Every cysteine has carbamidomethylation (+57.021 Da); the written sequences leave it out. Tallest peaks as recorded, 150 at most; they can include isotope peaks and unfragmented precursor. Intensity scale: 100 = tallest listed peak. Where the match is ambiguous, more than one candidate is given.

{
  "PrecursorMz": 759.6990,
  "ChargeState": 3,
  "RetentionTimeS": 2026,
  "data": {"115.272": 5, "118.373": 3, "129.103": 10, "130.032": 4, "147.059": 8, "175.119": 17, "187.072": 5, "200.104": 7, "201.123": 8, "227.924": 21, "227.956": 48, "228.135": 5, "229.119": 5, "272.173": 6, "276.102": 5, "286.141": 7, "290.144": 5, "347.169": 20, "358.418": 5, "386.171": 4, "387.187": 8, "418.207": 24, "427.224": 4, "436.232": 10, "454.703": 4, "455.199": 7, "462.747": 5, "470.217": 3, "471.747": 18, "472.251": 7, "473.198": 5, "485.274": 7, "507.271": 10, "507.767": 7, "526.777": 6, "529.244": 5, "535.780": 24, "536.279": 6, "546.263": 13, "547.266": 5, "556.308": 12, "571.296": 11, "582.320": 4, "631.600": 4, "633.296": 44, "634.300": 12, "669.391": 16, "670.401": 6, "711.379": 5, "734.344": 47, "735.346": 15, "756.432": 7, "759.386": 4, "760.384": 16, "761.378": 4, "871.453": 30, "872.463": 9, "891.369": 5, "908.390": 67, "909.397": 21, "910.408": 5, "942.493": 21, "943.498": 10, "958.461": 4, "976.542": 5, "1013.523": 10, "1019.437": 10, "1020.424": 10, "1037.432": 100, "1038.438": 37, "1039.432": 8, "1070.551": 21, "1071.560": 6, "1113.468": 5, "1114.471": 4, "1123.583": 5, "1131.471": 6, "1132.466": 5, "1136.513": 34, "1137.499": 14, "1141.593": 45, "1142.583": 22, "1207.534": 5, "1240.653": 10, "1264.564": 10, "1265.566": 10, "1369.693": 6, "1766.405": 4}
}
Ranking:
1) KTYRENM[Oxidation]GNPGAAEGAQ[Deamidated]GRPR [50%]
2) KTYRENMGNP[Oxidation]GAAEGAQ[Deamidated]GRPR [10%]
The peaks do not settle the modification site.
Matched peaks, taking the likeliest candidate: 734.34: y15-H2O 2+; 871.45: y8; 535.78: y11 2+; 1070.55: y11; 942.49: y9; 471.75: y9 2+; 175.12: y1; 943.50: y9 isotope; 1013.52: y10; 1264.56: b11; 436.23: y8 2+; 507.27: y10 2+; 1265.57: b11 isotope; 872.46: y8 isotope; 200.10: int GAA; 472.25: y9 2+ isotope; 507.77: y10 2+ isotope; 526.78: y11-H2O 2+; 272.17: y2; 1071.56: y11 isotope; 536.28: y11 2+ isotope; 1207.53: b10; 462.75: y9-H2O 2+; 427.22: y8-H2O 2+; 470.22: b7 2+

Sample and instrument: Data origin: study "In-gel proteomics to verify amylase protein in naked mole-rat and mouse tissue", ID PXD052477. Species listed for the study: Mus musculus and Heterocephalus glaber. Digestion protease: trypsin. Acquired on Orbitrap Exploris 480 with HCD.